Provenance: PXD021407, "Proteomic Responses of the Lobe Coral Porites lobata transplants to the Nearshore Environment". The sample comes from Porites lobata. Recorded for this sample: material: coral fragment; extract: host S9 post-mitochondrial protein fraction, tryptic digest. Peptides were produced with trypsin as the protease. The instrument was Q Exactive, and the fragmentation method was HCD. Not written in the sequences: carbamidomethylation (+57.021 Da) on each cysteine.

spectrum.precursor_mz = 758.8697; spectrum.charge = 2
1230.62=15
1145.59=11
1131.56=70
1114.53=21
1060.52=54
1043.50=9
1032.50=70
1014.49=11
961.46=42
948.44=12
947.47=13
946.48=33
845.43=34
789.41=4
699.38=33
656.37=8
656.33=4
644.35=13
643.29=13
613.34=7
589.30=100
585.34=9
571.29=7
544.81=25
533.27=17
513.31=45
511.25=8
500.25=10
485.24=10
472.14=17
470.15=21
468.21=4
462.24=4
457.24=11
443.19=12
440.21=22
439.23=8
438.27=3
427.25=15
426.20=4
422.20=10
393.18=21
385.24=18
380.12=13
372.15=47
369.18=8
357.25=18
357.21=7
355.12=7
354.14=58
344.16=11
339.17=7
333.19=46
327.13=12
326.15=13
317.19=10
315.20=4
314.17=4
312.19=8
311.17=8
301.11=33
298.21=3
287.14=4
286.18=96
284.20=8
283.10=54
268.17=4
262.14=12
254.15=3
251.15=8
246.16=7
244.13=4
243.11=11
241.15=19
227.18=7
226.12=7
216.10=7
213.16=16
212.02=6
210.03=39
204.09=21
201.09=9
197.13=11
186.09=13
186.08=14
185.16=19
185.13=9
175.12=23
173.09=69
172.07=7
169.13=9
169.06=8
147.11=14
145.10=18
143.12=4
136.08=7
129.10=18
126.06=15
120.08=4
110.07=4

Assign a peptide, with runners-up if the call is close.
  EGNAIAN[Deamidated]GTVPVMDK: 98%

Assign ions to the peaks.
147.11: y(1)+, 262.14: y(2)+, 393.18: y(3)+, 589.30: y(5)+, 789.41: y(7)+, 961.46: y(9)+, 1032.50: y(10)+, 1145.59: y(11)+, 301.11: b(3)+, 372.15: b(4)+, 485.24: b(5)+, 129.10: y(1)-H2O+, 244.13: y(2)-H2O+, 571.29: y(5)-H2O+, 1014.49: y(10)-H2O+, 169.06: b(2)-H2O+, 283.10: b(3)-H2O+, 354.14: b(4)-H2O+, 355.12: b(4)-NH3+, 468.21: b(5)-NH3+, 344.16: a(4)+, 457.24: a(5)+, 243.11: internal GNA, 443.19: internal PVMD

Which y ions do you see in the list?
y1, y2, y3, y5, y7, y9, y10 and y11.

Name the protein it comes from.
phosphoglycerate mutase (2,3-diphosphoglycerate-independent) (PLOB_00025406, A0ABN8NUB7), residues 23 to 37.